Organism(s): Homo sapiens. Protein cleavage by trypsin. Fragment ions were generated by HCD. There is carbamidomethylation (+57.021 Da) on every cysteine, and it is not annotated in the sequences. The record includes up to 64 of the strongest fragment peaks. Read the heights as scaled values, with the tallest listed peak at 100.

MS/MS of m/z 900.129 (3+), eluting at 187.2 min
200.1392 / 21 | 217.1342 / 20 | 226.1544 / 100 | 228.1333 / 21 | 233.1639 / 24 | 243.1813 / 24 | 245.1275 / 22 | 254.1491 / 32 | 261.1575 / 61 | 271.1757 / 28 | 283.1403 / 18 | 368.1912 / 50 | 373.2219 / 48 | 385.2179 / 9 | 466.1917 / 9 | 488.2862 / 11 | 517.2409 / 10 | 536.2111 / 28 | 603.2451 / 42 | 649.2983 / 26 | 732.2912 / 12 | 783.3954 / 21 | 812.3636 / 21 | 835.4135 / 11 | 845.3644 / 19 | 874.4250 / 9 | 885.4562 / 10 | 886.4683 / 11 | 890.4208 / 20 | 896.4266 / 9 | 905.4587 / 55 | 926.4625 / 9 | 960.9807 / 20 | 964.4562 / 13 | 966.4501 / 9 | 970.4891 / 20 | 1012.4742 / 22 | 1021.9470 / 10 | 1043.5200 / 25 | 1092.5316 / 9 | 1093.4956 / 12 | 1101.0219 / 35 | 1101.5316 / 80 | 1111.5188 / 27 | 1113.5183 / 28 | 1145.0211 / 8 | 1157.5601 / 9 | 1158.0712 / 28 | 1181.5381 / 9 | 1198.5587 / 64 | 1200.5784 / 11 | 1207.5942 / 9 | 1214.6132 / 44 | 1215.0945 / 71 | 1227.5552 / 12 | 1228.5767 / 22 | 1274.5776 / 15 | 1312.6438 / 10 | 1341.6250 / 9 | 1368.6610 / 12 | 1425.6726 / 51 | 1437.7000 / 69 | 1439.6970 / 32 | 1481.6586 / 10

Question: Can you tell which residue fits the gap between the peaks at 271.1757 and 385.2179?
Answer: For a gap of 114.0422, the match is asparagine (N), with residue mass 114.0429.

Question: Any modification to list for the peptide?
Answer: Yep: carbamylation on the N-terminus.

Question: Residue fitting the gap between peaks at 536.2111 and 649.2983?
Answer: The residue mass of leucine or isoleucine (L/I) is 113.0841, which matches the gap of 113.0872.

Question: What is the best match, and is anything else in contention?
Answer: [+43.0058]-KVNIDFEPFKPINTSLYLCDNK
Probability correct: 95%
Not ruled out: -

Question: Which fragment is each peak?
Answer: 1101.5316 = y18++ 13C, 1437.7000 = y12+, 261.1575 = y2+, 905.4587 = y15++, 368.1912 = b3-NH3+, 373.2219 = internal PFK, 1214.6132 = y20++, 1101.0219 = y18++, 254.1491 = b2-NH3+, 536.2111 = y4+, 271.1757 = b2+, 1113.5183 = y9+, 649.2983 = y5+, 1043.5200 = y17++, 243.1813 = a2+, 1012.4742 = y8+, 812.3636 = y6+, 783.3954 = y13++, 960.9807 = y16-H2O++, 1227.5552 = y10+, 1092.5316 = y18-NH3++, 1157.5601 = y19++, 385.2179 = b3+

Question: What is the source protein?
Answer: Eukaryotic peptide chain release factor subunit 1 (ETF1, P62495), residues 109 to 130.

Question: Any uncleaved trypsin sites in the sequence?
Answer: It contains 1, located after K1.

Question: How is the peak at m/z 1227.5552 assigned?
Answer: Ion y10+ is the peak at m/z 1227.5552: the last 10 residues (NTSLYLCDNK), charge 1+.